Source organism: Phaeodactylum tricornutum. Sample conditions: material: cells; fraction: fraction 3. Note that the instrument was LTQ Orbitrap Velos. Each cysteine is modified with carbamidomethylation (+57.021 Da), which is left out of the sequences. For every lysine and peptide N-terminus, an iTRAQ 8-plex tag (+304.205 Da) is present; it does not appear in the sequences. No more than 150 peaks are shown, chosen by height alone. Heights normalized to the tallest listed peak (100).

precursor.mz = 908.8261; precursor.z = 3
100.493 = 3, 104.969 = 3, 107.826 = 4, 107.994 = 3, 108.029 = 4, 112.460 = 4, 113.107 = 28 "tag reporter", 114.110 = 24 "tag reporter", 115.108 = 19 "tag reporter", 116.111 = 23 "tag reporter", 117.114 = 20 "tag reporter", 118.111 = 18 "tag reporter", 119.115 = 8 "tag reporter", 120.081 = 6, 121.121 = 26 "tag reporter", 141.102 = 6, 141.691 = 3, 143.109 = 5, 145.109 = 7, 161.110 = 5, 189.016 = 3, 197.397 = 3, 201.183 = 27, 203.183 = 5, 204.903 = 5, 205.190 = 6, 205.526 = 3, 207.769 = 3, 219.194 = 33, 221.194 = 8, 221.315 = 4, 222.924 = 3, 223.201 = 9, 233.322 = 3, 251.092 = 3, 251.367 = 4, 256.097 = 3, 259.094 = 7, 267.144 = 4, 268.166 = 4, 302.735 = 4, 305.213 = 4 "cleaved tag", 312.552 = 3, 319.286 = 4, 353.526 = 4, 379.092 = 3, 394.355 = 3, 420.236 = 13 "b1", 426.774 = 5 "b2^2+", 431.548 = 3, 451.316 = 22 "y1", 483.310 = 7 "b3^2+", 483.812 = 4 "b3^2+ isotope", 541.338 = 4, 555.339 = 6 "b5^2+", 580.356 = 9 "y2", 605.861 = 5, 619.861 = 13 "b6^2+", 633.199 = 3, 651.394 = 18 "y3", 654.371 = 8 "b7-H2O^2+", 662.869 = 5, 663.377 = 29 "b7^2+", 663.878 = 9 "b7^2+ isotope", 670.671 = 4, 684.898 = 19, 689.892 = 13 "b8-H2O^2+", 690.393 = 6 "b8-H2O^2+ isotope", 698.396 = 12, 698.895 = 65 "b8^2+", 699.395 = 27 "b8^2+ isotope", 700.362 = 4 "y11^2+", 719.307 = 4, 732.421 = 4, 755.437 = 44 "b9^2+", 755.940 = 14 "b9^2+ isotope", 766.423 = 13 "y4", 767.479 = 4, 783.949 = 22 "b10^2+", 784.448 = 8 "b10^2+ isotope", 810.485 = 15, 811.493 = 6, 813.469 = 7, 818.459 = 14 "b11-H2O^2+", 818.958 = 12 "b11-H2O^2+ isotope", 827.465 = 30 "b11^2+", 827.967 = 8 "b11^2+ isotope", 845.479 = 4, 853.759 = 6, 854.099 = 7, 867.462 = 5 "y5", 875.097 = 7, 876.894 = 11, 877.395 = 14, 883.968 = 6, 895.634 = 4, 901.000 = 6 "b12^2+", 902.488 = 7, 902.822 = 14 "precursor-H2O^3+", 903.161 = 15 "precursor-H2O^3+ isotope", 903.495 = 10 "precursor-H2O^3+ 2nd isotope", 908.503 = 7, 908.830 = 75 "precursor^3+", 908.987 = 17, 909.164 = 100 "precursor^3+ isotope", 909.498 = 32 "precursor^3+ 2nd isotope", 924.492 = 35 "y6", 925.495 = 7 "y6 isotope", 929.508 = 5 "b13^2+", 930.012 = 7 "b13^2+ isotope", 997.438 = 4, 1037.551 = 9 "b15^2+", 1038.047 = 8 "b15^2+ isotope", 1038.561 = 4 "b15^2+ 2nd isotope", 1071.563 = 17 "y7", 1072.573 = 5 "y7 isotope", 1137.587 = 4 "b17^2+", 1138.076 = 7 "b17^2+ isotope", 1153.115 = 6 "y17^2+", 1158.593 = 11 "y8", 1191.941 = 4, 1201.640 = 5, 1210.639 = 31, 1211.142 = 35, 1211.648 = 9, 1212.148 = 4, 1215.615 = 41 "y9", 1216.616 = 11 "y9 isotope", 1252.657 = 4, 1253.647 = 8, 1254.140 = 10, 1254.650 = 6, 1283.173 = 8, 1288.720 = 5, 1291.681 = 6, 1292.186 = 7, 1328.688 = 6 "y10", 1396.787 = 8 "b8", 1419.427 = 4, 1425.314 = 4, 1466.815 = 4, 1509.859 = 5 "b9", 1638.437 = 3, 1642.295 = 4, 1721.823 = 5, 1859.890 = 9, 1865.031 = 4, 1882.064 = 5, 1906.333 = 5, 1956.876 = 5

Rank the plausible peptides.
{"DKIGSESALGSFGTDAEK": 0.99}

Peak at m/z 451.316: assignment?
m/z 451.316 is assigned as y1, that is, the last residue (K), charge 1+.

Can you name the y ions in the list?
y1, y2, y3, y4, y5, y6, y7, y8, y9, y10, y11 and y17.